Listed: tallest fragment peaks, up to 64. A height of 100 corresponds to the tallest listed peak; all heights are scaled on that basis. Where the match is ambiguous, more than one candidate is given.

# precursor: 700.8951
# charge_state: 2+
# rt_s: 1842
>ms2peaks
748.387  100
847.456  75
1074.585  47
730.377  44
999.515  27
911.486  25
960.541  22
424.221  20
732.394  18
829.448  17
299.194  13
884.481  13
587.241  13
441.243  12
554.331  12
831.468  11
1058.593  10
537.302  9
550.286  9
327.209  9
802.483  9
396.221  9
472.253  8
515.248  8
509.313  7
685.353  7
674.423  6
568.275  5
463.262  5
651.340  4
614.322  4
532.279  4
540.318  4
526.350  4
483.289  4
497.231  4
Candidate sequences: unassigned
Neutral mass: 1399.776 Da

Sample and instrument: The sample derives from Arabidopsis thaliana. Sample details: strain: Col-0; time: 2.5 weeks growth; medium: soil, 16 hour photoperiod. Proteins were proteolysed with trypsin. The spectra were recorded on Q Exactive.